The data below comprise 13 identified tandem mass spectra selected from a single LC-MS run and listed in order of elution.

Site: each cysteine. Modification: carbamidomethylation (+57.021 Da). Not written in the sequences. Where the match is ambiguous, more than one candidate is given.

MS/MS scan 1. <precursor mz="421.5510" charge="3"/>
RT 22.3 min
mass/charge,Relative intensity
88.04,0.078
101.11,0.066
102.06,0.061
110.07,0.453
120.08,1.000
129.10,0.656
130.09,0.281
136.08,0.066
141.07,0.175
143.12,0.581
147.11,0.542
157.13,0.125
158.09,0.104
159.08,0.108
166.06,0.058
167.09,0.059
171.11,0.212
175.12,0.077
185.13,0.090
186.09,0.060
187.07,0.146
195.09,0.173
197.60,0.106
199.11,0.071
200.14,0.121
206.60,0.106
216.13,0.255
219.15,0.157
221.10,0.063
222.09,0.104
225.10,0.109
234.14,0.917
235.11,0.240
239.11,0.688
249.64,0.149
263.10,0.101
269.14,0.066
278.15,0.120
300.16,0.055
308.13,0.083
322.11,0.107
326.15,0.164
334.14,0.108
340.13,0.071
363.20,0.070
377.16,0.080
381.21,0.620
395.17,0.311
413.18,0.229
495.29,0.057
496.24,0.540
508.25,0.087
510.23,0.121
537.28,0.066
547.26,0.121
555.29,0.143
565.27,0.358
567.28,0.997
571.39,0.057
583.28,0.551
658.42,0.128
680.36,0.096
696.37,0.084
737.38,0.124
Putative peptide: THSSLGLADFSK
Confidence in the match: 0.99
Modified residues: none; Elemental formula: C55H87N15O19; Intensity explained: 81%; From protein: Histidinol dehydrogenase (hisD, B6EJ88)
Assigned peaks: y1 = 147.11, y2 = 234.14, y3 = 381.21, y4 = 496.24, y5 = 567.28, y6 = 680.36, y7 = 737.38, b2 = 239.11, b3 = 326.15, b4 = 413.18, b6 = 583.28, b7 = 696.37, y1-H2O = 129.10, y1-NH3 = 130.09, y2-H2O = 216.13, y3-H2O = 363.20, b2-H2O = 221.10, b3-H2O = 308.13, b4-H2O = 395.17, b5-H2O = 508.25, b6-H2O = 565.27, a6 = 555.29, int(LG-CO) = 143.12, int(LA-CO) = 157.13, int(AD-CO) = 159.08, int(LG) = 171.11, int(LA) = 185.13, int(AD) = 187.07, int(HS) = 225.10, int(FS) = 235.11, int(DF) = 263.10, int(LAD) = 300.16, int(ADF) = 334.14, Imm-D = 88.04, Imm-K = 101.11, Imm-H = 110.07, Imm-F = 120.08

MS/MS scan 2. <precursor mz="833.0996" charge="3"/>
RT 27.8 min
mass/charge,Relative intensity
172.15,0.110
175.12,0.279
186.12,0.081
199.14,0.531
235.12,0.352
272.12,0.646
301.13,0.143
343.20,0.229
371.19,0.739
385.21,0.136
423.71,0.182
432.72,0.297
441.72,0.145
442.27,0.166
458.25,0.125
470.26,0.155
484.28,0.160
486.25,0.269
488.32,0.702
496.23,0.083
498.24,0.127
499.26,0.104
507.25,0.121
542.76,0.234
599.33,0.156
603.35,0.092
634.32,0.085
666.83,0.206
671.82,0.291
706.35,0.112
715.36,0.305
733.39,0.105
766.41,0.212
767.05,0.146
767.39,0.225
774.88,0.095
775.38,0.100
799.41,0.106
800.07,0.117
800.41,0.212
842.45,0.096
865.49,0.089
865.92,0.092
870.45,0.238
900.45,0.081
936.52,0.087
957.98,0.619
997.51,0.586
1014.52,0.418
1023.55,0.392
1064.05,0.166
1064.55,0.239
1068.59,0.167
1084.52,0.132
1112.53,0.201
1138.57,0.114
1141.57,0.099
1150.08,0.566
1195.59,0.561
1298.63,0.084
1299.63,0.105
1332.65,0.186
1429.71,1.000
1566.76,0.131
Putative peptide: VVGDVIGKYHPHGDSAVYDTIVR
Confidence in the match: 0.99
Modified residues: none; Elemental formula: C112H173N31O34; Intensity explained: 73%; From protein: DNA gyrase subunit A (gyrA, B6EN41)
Assigned peaks: y1 = 175.12, y4 = 488.32, y5 = 603.35, y6 = 766.41, y8 = 936.52, y9 = 1023.55, y10 = 1138.57, y11 = 1195.59, y12 = 1332.65, y12++ = 666.83, y13 = 1429.71, y13++ = 715.36, y14 = 1566.76, y17++ = 957.98, y18++ = 1014.52, y19++ = 1064.05, y21++ = 1150.08, y21+++ = 767.05, y22+++ = 800.07, b2 = 199.14, b4 = 371.19, b5 = 470.26, b10 = 1068.59, y13-H2O++ = 706.35, y14-H2O++ = 774.88, y21-NH3++ = 1141.57, a4 = 343.20, a5 = 442.27, int(GK) = 186.12, int(HP) = 235.12, int(VGD) = 272.12, int(YH) = 301.13, int(GDVI) = 385.21, int(GKYH) = 486.25, y21+++ 13C = 767.39, y14-H2O++ 13C = 775.38, y22+++ 13C = 800.41, y19++ 13C = 1064.55

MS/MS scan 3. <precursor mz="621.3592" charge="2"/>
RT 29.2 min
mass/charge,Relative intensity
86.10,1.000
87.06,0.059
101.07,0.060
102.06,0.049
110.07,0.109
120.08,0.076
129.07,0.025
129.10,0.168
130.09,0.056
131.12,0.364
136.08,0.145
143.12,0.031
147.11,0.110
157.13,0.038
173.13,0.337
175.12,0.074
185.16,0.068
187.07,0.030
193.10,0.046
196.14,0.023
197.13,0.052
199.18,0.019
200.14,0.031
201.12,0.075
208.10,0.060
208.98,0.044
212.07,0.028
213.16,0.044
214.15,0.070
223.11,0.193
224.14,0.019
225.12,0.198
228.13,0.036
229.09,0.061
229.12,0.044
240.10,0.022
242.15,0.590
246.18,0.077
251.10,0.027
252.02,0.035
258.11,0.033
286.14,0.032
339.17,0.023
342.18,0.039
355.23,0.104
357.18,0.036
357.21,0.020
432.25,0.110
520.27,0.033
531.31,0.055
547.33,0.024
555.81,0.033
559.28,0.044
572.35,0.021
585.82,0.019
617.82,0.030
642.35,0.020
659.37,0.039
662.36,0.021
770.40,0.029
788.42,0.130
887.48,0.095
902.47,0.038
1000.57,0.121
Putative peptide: LQLVEQVGEVK
Confidence in the match: 0.99
Modified residues: none; Elemental formula: C55H96N14O18; Intensity explained: 63%; From protein: T-protein (tyrA, B6EGC4)
Assigned peaks: y1 = 147.11, y2 = 246.18, y4 = 432.25, y5 = 531.31, y6 = 659.37, y7 = 788.42, y8 = 887.48, y9 = 1000.57, b2 = 242.15, b3 = 355.23, y1-H2O = 129.10, y1-NH3 = 130.09, y3-H2O = 357.21, y7-H2O = 770.40, y10-H2O++ = 555.81, b2-H2O = 224.14, b2-NH3 = 225.12, a2 = 214.15, int(LV-CO) = 185.16, int(GE) = 187.07, int(QV-CO) = 200.14, int(VE-CO) = 201.12, int(LV) = 213.16, int(QV) = 228.13, int(VE) = 229.12, int(EQ-H2O) = 240.10, int(EQ) = 258.11, int(VGE) = 286.14, int(VEQ-H2O) = 339.17, int(VEQ) = 357.18, Imm-L/I = 86.10, Imm-Q = 101.07, Imm-E = 102.06

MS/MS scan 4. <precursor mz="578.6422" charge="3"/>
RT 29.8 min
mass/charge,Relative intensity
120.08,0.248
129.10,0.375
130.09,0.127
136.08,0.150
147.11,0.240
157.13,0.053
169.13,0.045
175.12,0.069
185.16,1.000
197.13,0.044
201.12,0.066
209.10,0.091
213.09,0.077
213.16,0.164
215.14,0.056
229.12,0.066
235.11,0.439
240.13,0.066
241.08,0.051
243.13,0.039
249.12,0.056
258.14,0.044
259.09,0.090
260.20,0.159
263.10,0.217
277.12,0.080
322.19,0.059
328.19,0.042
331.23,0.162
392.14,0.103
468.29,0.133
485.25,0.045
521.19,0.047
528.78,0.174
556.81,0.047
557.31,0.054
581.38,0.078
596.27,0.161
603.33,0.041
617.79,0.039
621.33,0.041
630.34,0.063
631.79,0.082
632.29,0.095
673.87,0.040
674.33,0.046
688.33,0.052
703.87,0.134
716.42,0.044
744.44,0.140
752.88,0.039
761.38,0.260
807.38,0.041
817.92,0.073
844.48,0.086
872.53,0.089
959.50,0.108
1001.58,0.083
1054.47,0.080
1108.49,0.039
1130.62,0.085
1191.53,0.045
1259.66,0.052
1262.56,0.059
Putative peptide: VIDFEEEKYLHAIK
Confidence in the match: 0.99
Modified residues: none; Elemental formula: C81H124N18O24; Intensity explained: 77%; From protein: 3-hydroxyacyl-[acyl-carrier-protein] dehydratase FabZ (fabZ, B6EJW9)
Assigned peaks: y1 = 147.11, y2 = 260.20, y3 = 331.23, y4 = 468.29, y5 = 581.38, y6 = 744.44, y7 = 872.53, y8 = 1001.58, y9 = 1130.62, y10 = 1259.66, y10++ = 630.34, y11++ = 703.87, y12++ = 761.38, y13++ = 817.92, b2 = 213.16, b3 = 328.19, y1-H2O = 129.10, y1-NH3 = 130.09, y9-H2O++ = 556.81, y10-H2O++ = 621.33, a2 = 185.16, int(ID-CO) = 201.12, int(HA) = 209.10, int(ID) = 229.12, int(DF-CO) = 235.11, int(EK-H2O) = 240.13, int(EE-H2O) = 241.08, int(FE-CO) = 249.12, int(EK) = 258.14, int(EE) = 259.09, int(DF) = 263.10, int(FE) = 277.12, int(LHA) = 322.19, int(DFE) = 392.14, int(YLHA) = 485.25, int(DFEE) = 521.19, Imm-F = 120.08, Imm-Y = 136.08, y9-H2O++ 13C = 557.31

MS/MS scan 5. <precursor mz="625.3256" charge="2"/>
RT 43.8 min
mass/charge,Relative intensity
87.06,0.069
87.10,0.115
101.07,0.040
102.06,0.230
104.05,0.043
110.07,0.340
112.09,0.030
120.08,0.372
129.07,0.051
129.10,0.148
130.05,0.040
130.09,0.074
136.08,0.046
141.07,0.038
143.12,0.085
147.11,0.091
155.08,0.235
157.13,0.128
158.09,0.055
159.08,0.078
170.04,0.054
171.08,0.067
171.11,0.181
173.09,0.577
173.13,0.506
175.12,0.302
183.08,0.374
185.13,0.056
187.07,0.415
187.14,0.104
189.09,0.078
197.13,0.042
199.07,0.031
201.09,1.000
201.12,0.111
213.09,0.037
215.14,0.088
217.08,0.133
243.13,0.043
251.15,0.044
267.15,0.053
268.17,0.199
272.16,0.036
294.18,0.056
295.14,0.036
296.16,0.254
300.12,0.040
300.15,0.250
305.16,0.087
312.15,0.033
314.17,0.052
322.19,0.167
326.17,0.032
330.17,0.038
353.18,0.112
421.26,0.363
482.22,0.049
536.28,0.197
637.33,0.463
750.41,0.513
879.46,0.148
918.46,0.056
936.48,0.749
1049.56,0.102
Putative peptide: EAIGELTDVFR
Confidence in the match: 0.99
Modified residues: none; Elemental formula: C55H88N14O19; Intensity explained: 76%; From protein: RNA polymerase sigma factor RpoD (rpoD, B6EM18)
Assigned peaks: y1 = 175.12, y2 = 322.19, y3 = 421.26, y4 = 536.28, y5 = 637.33, y6 = 750.41, y7 = 879.46, y8 = 936.48, y9 = 1049.56, b2 = 201.09, b3 = 314.17, y1-NH3 = 158.09, y2-NH3 = 305.16, y8-H2O = 918.46, b2-H2O = 183.08, b3-H2O = 296.16, b4-H2O = 353.18, b5-H2O = 482.22, a1 = 102.06, a2 = 173.09, int(IG-CO) = 143.12, int(AI-CO) = 157.13, int(GE-CO) = 159.08, int(IG) = 171.11, int(AI) = 185.13, int(GE) = 187.07, int(LT-CO) = 187.14, int(TD-CO) = 189.09, int(LT-H2O) = 197.13, int(TD-H2O) = 199.07, int(LT) = 215.14, int(TD) = 217.08, int(EL) = 243.13, int(IGE) = 300.15, int(LTD-H2O) = 312.15, int(LTD) = 330.17, Imm-R-NH3 = 112.09, Imm-F = 120.08

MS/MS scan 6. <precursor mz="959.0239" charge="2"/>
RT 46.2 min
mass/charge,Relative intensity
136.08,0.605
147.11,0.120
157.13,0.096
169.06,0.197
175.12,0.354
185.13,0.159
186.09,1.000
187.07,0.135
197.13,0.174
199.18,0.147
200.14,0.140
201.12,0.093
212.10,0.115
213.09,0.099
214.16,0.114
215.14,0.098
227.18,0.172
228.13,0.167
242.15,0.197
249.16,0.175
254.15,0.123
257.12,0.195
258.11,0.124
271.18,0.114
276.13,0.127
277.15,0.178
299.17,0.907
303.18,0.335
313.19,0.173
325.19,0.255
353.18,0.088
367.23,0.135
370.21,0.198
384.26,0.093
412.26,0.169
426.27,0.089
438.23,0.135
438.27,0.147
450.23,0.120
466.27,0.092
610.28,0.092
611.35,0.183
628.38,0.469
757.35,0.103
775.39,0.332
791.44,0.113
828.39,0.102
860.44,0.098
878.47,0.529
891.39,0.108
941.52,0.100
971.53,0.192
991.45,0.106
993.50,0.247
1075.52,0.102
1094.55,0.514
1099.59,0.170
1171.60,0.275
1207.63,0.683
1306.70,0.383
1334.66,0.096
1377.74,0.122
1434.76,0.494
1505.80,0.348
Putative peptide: GQLLAGAVLTDSYPSGVIR
Confidence in the match: 0.99
Modified residues: none; Elemental formula: C85H141N23O27; Intensity explained: 65%; From protein: Trimethylamine-N-oxide reductase (torA, B6ES41)
Assigned peaks: y1 = 175.12, y6 = 628.38, y7 = 791.44, y8 = 878.47, y9 = 993.50, y10 = 1094.55, y11 = 1207.63, y12 = 1306.70, y13 = 1377.74, y14 = 1434.76, y15 = 1505.80, b2 = 186.09, b3 = 299.17, b4 = 412.26, b7 = 611.35, b2-NH3 = 169.06, b5-NH3 = 466.27, a3 = 271.18, a4 = 384.26, int(LA-CO) = 157.13, int(LA) = 185.13, int(LT-H2O) = 197.13, int(LL-CO) = 199.18, int(QL-CO) = 214.16, int(LT) = 215.14, int(LL) = 227.18, int(GAV) = 228.13, int(QL) = 242.15, int(LAGA) = 313.19, int(QLLA) = 426.27, Imm-Y = 136.08

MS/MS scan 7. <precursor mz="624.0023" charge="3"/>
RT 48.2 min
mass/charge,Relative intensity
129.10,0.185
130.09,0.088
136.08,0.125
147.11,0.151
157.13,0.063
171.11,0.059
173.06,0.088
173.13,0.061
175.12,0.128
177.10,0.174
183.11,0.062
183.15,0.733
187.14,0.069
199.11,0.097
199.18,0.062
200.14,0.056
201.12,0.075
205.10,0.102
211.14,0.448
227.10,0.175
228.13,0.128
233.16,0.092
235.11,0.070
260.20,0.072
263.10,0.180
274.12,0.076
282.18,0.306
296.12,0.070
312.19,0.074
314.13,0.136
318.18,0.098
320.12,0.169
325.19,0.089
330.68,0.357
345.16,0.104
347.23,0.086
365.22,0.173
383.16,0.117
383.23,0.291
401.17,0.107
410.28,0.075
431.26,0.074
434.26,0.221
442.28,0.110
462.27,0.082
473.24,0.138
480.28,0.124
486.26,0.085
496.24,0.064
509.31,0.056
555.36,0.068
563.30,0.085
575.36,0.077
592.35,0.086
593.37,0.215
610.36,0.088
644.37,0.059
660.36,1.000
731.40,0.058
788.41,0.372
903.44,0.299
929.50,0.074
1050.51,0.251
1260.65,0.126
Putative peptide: GGLPIATPIFDGAPESSIK
Confidence in the match: 0.99
Modified residues: none; Elemental formula: C85H136N20O27; Intensity explained: 57%; From protein: DNA-directed RNA polymerase subunit beta (rpoB, B6ENR3)
Assigned peaks: y1 = 147.11, y2 = 260.20, y3 = 347.23, y4 = 434.26, y5 = 563.30, y6 = 660.36, y6++ = 330.68, y7 = 731.40, y8 = 788.41, y9 = 903.44, y10 = 1050.51, y12 = 1260.65, b3 = 228.13, b4 = 325.19, b6 = 509.31, b7 = 610.36, y1-H2O = 129.10, y1-NH3 = 130.09, b7-H2O = 592.35, a3 = 200.14, int(PIA) = 282.18, int(PES-H2O) = 296.12, int(TPI) = 312.19, int(PES) = 314.13, int(FDG) = 320.12, int(PIAT) = 383.23, int(PESS) = 401.17, int(PIFD) = 473.24, int(PIATP) = 480.28, int(PIATPI) = 593.37

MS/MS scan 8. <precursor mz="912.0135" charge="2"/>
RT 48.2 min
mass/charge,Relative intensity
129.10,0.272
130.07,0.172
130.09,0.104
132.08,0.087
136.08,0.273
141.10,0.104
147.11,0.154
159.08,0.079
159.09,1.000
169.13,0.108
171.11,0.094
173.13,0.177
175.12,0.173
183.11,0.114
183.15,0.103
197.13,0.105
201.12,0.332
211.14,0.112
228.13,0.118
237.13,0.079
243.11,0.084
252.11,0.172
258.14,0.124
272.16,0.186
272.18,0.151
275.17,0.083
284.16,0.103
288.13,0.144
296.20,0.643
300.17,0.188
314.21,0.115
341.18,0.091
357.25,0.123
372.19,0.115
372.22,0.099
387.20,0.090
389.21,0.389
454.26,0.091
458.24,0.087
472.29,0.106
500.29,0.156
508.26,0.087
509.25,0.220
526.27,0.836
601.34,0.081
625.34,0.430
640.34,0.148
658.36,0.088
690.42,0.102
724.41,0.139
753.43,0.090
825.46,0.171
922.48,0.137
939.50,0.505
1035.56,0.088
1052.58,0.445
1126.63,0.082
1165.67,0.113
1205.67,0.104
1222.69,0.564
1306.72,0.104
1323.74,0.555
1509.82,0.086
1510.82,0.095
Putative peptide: LSLWTGLINTVVHNQK
Confidence in the match: 0.99
Modified residues: none; Elemental formula: C83H135N23O23; Intensity explained: 84%; From protein: Phenylalanine--tRNA ligase beta subunit (pheT, B6EN07)
Assigned peaks: y1 = 147.11, y2 = 275.17, y3 = 389.21, y4 = 526.27, y5 = 625.34, y6 = 724.41, y7 = 825.46, y8 = 939.50, y9 = 1052.58, y10 = 1165.67, y11 = 1222.69, y12 = 1323.74, y13 = 1509.82, b2 = 201.12, b3 = 314.21, b4 = 500.29, b5 = 601.34, b6 = 658.36, y1-H2O = 129.10, y1-NH3 = 130.09, y2-NH3 = 258.14, y3-NH3 = 372.19, y4-H2O = 508.26, y4-NH3 = 509.25, y8-NH3 = 922.48, y9-NH3 = 1035.56, y11-NH3 = 1205.67, y12-NH3 = 1306.72, b2-H2O = 183.11, b3-H2O = 296.20, b6-H2O = 640.34, b7-H2O = 753.43, a2 = 173.13, a4 = 472.29, int(TG) = 159.08, int(GL) = 171.11, int(IN) = 228.13, int(VH) = 237.13, int(NQ) = 243.11, int(HN) = 252.11, int(TGL) = 272.16, int(LW-CO) = 272.18, int(WT) = 288.13, int(LW) = 300.17, int(SLW) = 387.20, int(LWTG) = 458.24, Imm-W = 159.09, y13 13C = 1510.82

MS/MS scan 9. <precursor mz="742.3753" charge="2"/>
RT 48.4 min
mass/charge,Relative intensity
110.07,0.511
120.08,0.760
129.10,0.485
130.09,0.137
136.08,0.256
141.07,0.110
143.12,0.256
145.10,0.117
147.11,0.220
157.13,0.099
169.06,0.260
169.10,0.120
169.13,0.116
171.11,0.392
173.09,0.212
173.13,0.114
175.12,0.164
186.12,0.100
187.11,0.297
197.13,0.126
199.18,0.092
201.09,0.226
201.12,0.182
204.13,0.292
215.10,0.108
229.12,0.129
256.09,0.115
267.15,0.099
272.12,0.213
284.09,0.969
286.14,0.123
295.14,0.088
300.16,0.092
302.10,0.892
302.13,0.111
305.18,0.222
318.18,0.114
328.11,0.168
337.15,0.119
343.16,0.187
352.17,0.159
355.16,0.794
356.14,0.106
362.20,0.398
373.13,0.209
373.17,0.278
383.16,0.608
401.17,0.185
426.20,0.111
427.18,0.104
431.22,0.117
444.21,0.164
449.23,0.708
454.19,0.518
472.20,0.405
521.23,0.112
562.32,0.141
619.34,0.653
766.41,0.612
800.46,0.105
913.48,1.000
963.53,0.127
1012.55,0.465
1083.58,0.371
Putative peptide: EGDVAVFFGLSGTGK
Confidence in the match: 0.99
Modified residues: none; Elemental formula: C67H102N16O22; Intensity explained: 74%; From protein: Phosphoenolpyruvate carboxykinase (ATP) (pckA, B6EGP7)
Assigned peaks: y1 = 147.11, y2 = 204.13, y3 = 305.18, y4 = 362.20, y5 = 449.23, y6 = 562.32, y7 = 619.34, y8 = 766.41, y9 = 913.48, y10 = 1012.55, y11 = 1083.58, b3 = 302.10, b4 = 401.17, b5 = 472.20, y1-H2O = 129.10, y1-NH3 = 130.09, y2-H2O = 186.12, y2-NH3 = 187.11, y5-H2O = 431.22, b2-H2O = 169.06, b3-H2O = 284.09, b4-H2O = 383.16, b5-H2O = 454.19, a4 = 373.17, a5 = 444.21, int(VA-CO) = 143.12, int(VA) = 171.11, int(LS-CO) = 173.13, int(LS) = 201.12, int(DV) = 215.10, int(FF-CO) = 267.15, int(GDV) = 272.12, int(DVA) = 286.14, int(FF) = 295.14, int(AVF) = 318.18, int(GDVA) = 343.16, int(FFG) = 352.17, Imm-F = 120.08

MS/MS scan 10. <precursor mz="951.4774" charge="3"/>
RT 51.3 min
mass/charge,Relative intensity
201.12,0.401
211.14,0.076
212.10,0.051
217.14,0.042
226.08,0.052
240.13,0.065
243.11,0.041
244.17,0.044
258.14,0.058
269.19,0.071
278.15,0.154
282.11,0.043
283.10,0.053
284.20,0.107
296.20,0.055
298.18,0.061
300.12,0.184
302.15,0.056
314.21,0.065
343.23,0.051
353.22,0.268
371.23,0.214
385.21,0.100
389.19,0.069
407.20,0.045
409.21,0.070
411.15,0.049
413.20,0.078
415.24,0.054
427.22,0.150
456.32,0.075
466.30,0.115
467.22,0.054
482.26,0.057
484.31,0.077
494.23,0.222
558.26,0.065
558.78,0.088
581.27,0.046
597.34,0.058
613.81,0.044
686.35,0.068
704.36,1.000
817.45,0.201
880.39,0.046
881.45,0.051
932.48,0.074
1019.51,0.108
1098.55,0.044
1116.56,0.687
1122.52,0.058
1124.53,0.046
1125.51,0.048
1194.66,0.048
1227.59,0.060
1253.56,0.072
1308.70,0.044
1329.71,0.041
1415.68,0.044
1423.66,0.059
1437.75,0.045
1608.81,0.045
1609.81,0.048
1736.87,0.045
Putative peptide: SIIGLMIESHLNEGNQPSDIPLSEMK
Confidence in the match: 0.99
Modified residues: none; Elemental formula: C122H202N32O42S2; Intensity explained: 82%; From protein: Phospho-2-dehydro-3-deoxyheptonate aldolase (aroF, B6EGC3)
Assigned peaks: y2 = 278.15, y3 = 407.20, y4 = 494.23, y6 = 704.36, y7 = 817.45, y8 = 932.48, y9 = 1019.51, y10 = 1116.56, y10++ = 558.78, y13 = 1415.68, b2 = 201.12, b3 = 314.21, b4 = 371.23, b5 = 484.31, b11 = 1194.66, b12 = 1308.70, b13 = 1437.75, b15 = 1608.81, b16 = 1736.87, y3-H2O = 389.19, y6-H2O = 686.35, y10-H2O = 1098.55, y11-NH3 = 1227.59, y11-H2O++ = 613.81, b3-H2O = 296.20, b4-H2O = 353.22, b5-H2O = 466.30, b6-H2O = 597.34, a4 = 343.23, a5 = 456.32, int(IP) = 211.14, int(NQ) = 243.11, int(PSD-H2O) = 282.11, int(IIG) = 284.20, int(PLS) = 298.18, int(PSD) = 300.12, int(GLM) = 302.15, int(PSDI) = 413.20, int(IGLM) = 415.24, int(PLSE) = 427.22, int(IESH) = 467.22, int(PLSEM) = 558.26, b15 13C = 1609.81

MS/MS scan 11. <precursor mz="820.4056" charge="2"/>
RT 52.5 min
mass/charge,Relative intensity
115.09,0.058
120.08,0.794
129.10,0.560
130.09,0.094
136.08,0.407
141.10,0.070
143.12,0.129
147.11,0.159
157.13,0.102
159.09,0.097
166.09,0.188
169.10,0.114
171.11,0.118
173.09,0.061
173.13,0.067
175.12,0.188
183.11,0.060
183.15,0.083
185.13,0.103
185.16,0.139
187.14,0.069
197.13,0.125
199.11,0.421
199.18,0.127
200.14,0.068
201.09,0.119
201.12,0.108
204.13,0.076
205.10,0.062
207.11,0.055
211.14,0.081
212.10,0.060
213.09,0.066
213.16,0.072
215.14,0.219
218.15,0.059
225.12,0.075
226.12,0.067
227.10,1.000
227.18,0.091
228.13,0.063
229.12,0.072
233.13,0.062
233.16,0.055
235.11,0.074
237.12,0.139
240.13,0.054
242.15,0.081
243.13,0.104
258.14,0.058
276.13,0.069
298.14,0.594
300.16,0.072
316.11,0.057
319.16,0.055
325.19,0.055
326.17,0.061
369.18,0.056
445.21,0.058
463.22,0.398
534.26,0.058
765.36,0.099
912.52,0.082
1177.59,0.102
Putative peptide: ELGLKEMTGFAPEAF
Confidence in the match: 0.90
Modified residues: none; Elemental formula: C75H114N16O23S; Intensity explained: 32%; From protein: YibL family ribosome-associated protein (VSAL_II0013, B6EQ06)
Assigned peaks: y1 = 166.09, y2 = 237.12, y4 = 463.22, y5 = 534.26, b2 = 243.13, b3 = 300.16, b11 = 1177.59, y4-H2O = 445.21, b2-H2O = 225.12, a2 = 215.14, int(GFA) = 276.13, int(APE) = 298.14, int(APEA) = 369.18, Imm-F = 120.08

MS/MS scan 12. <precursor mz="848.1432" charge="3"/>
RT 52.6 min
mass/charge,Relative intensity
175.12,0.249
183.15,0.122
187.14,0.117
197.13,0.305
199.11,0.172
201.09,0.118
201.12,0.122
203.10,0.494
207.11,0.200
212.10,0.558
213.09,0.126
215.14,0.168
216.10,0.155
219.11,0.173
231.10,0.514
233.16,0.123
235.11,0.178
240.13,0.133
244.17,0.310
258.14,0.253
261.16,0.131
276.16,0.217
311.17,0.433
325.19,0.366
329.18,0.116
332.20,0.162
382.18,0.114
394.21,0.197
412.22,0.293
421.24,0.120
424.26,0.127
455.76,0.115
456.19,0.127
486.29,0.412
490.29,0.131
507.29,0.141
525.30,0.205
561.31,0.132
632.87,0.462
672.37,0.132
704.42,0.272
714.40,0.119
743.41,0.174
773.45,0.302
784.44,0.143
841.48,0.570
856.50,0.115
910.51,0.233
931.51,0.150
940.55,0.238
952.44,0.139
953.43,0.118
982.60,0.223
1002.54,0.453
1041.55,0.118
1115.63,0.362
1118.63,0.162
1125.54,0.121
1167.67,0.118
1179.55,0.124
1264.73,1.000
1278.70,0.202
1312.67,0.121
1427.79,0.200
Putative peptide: KMPVNTLFALYPNLVHTLTLEK
Confidence in the match: 0.99
Modified residues: none; Elemental formula: C119H192N28O31S; Intensity explained: 47%; From protein: Immunogenic protein (VSAL_I1229, B6EJP9)
Assigned peaks: y2 = 276.16, y4 = 490.29, y6 = 704.42, y7 = 841.48, y7++ = 421.24, y8 = 940.55, y10 = 1167.67, y11 = 1264.73, y11++ = 632.87, y12 = 1427.79, y12++ = 714.40, b7 = 784.44, b8 = 931.51, b9 = 1002.54, b10 = 1115.63, b11 = 1278.70, y2-H2O = 258.14, int(PVN) = 311.17, int(PNL) = 325.19, int(NTL) = 329.18, int(LFA) = 332.20, int(PVNT) = 412.22, int(PNLV) = 424.26, int(PVNTL) = 525.30, int(PVNTLF) = 672.37

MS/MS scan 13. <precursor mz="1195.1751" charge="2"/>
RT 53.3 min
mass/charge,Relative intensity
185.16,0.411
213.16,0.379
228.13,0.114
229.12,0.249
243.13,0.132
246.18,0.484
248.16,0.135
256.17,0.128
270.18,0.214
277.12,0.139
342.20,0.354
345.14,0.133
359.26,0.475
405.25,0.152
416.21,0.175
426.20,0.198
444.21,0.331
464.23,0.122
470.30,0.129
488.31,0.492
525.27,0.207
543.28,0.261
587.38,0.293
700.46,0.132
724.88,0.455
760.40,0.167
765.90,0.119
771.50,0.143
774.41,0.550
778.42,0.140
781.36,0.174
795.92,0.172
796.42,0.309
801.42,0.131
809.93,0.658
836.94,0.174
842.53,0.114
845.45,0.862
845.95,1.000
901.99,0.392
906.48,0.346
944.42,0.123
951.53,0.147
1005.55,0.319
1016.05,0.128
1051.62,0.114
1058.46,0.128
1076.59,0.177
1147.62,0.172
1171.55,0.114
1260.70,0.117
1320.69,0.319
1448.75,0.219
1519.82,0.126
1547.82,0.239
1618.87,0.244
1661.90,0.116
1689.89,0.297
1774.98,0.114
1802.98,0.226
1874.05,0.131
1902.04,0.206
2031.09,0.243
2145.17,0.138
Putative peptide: ASEGVVPRPLNAEQVAALVELVK
Confidence in the match: 0.99
Modified residues: none; Elemental formula: C106H181N29O33; Intensity explained: 77%; From protein: Aconitate hydratase B (acnB, B6EL27)
Assigned peaks: y2 = 246.18, y3 = 359.26, y4 = 488.31, y5 = 587.38, y6 = 700.46, y7 = 771.50, y8 = 842.53, y20++ = 1051.62, b4 = 345.14, b5 = 444.21, b6 = 543.28, b8 = 796.42, b13 = 1320.69, b14 = 1448.75, b14++ = 724.88, b15 = 1547.82, b15++ = 774.41, b16 = 1618.87, b16++ = 809.93, b17 = 1689.89, b17++ = 845.45, b18 = 1802.98, b18++ = 901.99, b19 = 1902.04, b19++ = 951.53, b20 = 2031.09, b20++ = 1016.05, y4-H2O = 470.30, b5-H2O = 426.20, b6-H2O = 525.27, b8-H2O = 778.42, b15-NH3++ = 765.90, b16-NH3++ = 801.42, b17-NH3++ = 836.94, a5 = 416.21, a15 = 1519.82, a17 = 1661.90, a18 = 1774.98, a19 = 1874.05, int(LN) = 228.13, int(VE) = 229.12, int(EL) = 243.13, int(GVV) = 256.17, int(LVE) = 342.20, b17++ 13C = 845.95
Another precursor seems to contribute: IVGYFETDFM(+15.99)LNYTTDSETK/2 at m/z 1195.54, with b2 = 213.16, y2 = 248.16, b3 = 270.18, y4 = 464.23, y7 = 781.36, y8 = 944.42, y9 = 1058.46, y10 = 1171.55

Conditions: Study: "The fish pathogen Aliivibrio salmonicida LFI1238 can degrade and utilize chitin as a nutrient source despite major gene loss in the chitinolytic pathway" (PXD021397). Biological source: Aliivibrio salmonicida LFI1238. The study tests whether the fish pathogen Aliivibrio salmonicida LFI1238 can degrade and use chitin despite gene decay in its chitinolytic pathway. Proteomics was done on cultures grown on beta-chitin as the sole carbon source, split into supernatant, cell pellet and substrate-bound fractions, to detect the chitinase and lytic polysaccharide monooxygenases. The sample: strain: LFI1238; medium: minimal medium with 1% beta-chitin as sole carbon source; time: mid-exponential phase. Digestion: trypsin. The instrument in this experiment was Q Exactive; ions were fragmented by HCD.